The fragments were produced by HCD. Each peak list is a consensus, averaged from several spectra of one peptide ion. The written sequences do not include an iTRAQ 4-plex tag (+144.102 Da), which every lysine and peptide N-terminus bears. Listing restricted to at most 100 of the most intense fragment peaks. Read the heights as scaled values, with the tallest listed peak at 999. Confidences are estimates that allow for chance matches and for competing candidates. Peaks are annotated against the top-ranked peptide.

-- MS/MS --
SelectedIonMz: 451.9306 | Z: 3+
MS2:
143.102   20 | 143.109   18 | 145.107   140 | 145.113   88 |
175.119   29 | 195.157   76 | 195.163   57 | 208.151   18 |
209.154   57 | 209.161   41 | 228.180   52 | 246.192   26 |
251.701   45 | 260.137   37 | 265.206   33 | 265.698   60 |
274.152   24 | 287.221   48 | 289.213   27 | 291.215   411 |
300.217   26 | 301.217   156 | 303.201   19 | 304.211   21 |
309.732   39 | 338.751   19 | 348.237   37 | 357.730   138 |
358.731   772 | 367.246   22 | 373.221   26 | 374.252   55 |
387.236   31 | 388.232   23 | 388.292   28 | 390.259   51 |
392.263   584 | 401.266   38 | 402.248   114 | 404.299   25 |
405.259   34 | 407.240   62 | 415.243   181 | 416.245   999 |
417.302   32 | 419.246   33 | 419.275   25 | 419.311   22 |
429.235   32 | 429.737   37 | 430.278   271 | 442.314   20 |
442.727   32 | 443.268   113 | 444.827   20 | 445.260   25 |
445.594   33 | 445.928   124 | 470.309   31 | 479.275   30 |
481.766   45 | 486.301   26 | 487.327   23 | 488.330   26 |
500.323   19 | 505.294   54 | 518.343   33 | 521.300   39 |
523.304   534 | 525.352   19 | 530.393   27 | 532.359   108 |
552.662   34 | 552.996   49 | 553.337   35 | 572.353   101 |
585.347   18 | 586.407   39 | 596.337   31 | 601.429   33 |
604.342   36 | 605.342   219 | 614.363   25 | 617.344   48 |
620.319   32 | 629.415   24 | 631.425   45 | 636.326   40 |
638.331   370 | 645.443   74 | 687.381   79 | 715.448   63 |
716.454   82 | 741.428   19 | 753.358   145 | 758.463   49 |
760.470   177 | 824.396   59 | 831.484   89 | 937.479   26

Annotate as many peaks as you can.
291.215  y1 +K
392.263  y2 +T
523.304  y3 +M
638.331  y4 +D
753.358  y5 +D
824.396  y6 +A
937.479  y7 +L
209.154  b1++ +K
530.393  b2 +L
265.698  b2++
601.429  b3 +A
301.217  b3++
716.454  b4 +D
358.731  b4++
831.484  b5 +D
416.245  b5++
481.766  b6++ +M
374.252  y2-H2O
505.294  y3-H2O
620.319  y4-H2O
407.240  b5-H2O++
445.928  p-H2O+++
145.107  whole tag

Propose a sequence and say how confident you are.
KLADDMTK [0.99]

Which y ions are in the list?
y1, y2, y3, y4, y5, y6 and y7.